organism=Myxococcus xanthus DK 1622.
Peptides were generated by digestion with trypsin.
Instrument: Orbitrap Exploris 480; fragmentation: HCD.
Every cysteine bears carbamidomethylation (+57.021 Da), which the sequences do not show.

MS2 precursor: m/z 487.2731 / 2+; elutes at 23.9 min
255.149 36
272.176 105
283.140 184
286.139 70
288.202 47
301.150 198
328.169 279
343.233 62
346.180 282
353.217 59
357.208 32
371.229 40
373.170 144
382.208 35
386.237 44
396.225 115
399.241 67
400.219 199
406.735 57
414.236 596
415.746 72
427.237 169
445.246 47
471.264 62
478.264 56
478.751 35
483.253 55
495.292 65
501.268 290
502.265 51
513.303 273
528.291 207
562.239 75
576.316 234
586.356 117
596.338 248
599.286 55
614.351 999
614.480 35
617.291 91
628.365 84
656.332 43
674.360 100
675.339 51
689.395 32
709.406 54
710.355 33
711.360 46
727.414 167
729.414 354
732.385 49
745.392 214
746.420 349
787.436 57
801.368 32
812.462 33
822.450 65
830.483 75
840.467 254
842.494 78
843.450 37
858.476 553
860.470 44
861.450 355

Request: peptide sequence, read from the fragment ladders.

A neutral mass of 972.532 Da follows from the precursor at m/z 487.2731 with charge 2+.

y series, read from the C-terminus, beginning at water plus a proton (19.018):
y 628.365: +609.347 = a stretch of undetermined residues
y 729.414: +101.049 = T
y 842.494: +113.080 = L/I
From: last y ion; to: whole peptide (MH+); difference: 131.04 = M

b series, reading in from the N-terminus, initial value a proton (1.007):
b 346.180: +345.173 = a stretch of undetermined residues
b 445.246: +99.066 = V
b 502.265: +57.019 = G
b 617.291: +115.026 = D
b 745.392: +128.101 = K
b 858.476: +113.084 = L/I
The whole peptide (MH+ - H2O) lies 97.05 above the last b ion, matching P

The peptide that matches is MLTVGDKIP, with a calculated mass of 972.531 Da. The ladders do not distinguish L from I.

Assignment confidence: 0.99
Assignments: 301.150 = internal-GDK | 328.169 = b3-H2O | 346.180 = b3 | 371.229 = internal-LTVG | 373.170 = internal-TVGD | 400.219 = internal-VGDK | 414.236 = internal-GDKI | 427.237 = b4-H2O | 445.246 = b4 | 478.264 = prec-H2O²⁺ | 478.751 = prec-NH3²⁺ | 502.265 = b5 | 599.286 = b6-H2O | 617.291 = b6 | 628.365 = y6 | 729.414 = y7 | 745.392 = b7 | 830.483 = a8 | 840.467 = b8-H2O | 842.494 = y8 | 858.476 = b8